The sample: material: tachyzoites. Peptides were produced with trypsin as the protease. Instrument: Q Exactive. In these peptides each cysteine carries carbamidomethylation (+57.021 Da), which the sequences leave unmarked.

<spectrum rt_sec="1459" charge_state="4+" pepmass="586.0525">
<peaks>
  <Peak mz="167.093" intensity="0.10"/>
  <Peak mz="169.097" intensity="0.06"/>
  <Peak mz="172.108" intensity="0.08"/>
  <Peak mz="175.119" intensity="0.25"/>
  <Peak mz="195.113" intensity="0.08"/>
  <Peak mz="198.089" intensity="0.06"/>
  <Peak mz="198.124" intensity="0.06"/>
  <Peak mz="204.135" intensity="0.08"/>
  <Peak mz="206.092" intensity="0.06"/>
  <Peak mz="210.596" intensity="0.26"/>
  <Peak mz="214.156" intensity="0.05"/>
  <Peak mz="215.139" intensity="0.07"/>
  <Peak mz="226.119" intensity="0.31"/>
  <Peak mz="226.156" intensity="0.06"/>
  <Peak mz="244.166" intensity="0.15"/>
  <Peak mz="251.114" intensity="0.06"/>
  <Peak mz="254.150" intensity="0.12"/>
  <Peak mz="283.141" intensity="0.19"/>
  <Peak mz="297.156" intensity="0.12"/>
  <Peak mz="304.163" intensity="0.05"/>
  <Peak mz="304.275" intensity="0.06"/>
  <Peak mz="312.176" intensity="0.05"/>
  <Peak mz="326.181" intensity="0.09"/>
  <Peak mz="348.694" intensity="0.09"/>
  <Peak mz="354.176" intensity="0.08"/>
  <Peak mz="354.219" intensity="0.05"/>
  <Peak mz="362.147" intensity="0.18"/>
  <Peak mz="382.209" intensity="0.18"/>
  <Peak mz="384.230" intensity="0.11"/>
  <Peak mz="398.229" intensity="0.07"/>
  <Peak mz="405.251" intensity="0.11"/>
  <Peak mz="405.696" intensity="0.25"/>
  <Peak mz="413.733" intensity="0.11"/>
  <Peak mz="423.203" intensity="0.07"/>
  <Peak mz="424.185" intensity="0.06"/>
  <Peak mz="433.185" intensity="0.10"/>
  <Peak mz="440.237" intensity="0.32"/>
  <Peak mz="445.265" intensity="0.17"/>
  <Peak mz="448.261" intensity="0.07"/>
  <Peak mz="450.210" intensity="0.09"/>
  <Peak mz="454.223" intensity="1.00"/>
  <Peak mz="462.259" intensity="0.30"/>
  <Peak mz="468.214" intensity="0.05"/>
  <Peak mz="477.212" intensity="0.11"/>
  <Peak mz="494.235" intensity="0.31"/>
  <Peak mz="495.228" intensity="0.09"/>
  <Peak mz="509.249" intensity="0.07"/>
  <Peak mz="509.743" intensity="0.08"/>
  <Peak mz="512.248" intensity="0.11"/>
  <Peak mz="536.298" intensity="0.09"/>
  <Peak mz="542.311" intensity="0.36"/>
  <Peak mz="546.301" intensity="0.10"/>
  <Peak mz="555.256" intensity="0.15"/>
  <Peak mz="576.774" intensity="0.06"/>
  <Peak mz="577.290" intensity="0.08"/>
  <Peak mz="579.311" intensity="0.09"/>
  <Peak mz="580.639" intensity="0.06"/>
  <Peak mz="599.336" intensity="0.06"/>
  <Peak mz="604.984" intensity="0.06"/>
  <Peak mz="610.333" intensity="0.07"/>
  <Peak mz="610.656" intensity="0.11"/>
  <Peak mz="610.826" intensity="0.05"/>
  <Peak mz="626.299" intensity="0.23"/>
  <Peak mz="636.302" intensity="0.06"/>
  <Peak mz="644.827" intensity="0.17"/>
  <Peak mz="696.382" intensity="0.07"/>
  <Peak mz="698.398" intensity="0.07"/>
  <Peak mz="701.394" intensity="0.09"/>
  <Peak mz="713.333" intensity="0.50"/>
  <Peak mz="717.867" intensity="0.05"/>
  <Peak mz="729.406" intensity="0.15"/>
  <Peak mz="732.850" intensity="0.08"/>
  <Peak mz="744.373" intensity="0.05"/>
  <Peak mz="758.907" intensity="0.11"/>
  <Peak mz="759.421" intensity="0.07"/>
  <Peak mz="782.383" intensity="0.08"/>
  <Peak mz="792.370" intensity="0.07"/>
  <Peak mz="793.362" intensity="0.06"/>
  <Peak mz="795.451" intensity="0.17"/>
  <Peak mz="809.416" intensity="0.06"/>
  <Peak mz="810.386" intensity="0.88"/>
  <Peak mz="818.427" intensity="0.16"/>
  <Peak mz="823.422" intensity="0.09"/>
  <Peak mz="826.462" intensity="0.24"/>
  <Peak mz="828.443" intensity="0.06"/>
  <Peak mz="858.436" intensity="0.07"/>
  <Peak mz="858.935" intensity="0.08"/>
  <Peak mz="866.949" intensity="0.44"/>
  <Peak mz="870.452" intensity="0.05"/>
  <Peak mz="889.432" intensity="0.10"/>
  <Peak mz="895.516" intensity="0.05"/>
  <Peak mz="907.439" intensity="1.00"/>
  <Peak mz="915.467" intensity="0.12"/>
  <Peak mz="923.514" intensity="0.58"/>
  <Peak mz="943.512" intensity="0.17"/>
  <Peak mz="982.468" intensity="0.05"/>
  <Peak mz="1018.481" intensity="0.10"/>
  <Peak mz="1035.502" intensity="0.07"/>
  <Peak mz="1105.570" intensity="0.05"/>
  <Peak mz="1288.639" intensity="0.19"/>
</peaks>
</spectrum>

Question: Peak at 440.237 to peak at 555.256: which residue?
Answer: With a residue mass of 115.027, aspartate (D) matches the gap of 115.019.

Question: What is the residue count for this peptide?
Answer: Residue count: 23.

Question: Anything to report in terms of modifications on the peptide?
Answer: None to report.

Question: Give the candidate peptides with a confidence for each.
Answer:
1) GTGPQAPPPIHPGVQPPSADQHR [99%]

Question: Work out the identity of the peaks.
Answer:
175.119	y1
312.176	y2
440.237	y3
555.256	y4
626.299	y5
713.333	y6
810.386	y7
405.696	y7 2+
907.439	y8
454.223	y8 2+
1035.502	y9
1288.639	y12
644.827	y12 2+
818.427	y15 2+
866.949	y16 2+
915.467	y17 2+
610.656	y17 3+
512.248	b6
717.867	b15 2+
858.436	b18 2+
792.370	y7-H2O
793.362	y7-NH3
889.432	y8-H2O
1018.481	y9-NH3
509.249	y9-H2O 2+
509.743	y9-NH3 2+
636.302	y12-NH3 2+
809.416	y15-H2O 2+
198.089	b3-H2O
423.203	b5-H2O
424.185	b5-NH3
494.235	b6-H2O
495.228	b6-NH3
169.097	int AP
195.113	int PP
198.124	int PQ-CO
226.119	int PQ
254.150	int PGV
283.141	int GPQ
297.156	int PQA
354.176	int GPQA
382.209	int PGVQ
405.251	int PPPI
542.311	int PPPIH
858.935	b18 2+ 13C

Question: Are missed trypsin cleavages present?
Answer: Missed sites: 0.

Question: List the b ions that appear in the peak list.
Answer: b6, b15 and b18.